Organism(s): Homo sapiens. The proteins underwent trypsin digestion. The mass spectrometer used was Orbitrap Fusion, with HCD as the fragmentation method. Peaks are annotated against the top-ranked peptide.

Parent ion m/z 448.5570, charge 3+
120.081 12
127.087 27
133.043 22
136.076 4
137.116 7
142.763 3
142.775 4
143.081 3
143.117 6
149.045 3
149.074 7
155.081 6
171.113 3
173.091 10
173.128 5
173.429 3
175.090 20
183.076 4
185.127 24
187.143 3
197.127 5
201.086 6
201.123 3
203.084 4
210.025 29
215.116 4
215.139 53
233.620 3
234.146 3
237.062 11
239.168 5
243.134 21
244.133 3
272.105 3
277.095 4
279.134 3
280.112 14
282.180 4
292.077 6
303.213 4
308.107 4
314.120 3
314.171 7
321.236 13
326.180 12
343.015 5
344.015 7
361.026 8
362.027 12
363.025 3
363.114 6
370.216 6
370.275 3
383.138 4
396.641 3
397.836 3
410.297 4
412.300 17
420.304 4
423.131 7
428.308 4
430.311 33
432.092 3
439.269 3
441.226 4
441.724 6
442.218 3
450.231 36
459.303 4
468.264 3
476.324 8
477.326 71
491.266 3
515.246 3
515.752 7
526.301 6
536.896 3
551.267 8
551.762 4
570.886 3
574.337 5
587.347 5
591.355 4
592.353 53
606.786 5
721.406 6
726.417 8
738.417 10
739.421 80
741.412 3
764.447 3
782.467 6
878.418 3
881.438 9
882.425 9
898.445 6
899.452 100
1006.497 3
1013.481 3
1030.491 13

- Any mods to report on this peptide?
  Yep: carbamidomethylation on C5, a heavy SILAC label on K10 and a heavy SILAC label on R11.

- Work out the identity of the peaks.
  120.081 is imm(F); 133.043 is imm(C(cam)); 173.091 is internal EA-CO; 175.090 is internal AM-CO; 183.076 is internal EA-H2O; 185.127 is y1; 201.086 is internal EA; 203.084 is internal AM; 215.139 is a2; 239.168 is y4++; 243.134 is b2; 280.112 is internal C[Carbamidomethyl]F-CO; 292.077 is internal MC[Carbamidomethyl]; 308.107 is internal C[Carbamidomethyl]F; 314.171 is b3; 321.236 is y2; 363.114 is internal AMC[Carbamidomethyl]; 370.216 is y6++; 420.304 is y3; 423.131 is internal C[Carbamidomethyl]FD; 441.226 is y7-H2O++; 450.231 is y7++; 477.326 is y4; 515.752 is y8++; 551.267 is y9++; 574.337 is y5-H2O; 592.353 is y5; 606.786 is y10-H2O++; 721.406 is y6-H2O; 739.421 is y6; 881.438 is y7-H2O; 882.425 is y7-NH3; 899.452 is y7; 1030.491 is y8

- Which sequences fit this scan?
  {"LEAMC[Carbamidomethyl]FDGVK[Label:13C(6)15N(2)]R[Label:13C(6)15N(4)]": "99%"}

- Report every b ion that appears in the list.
  b2 and b3.

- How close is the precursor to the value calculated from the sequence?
  The calculated value is m/z 448.5570, and the resulting error is -0.1 ppm.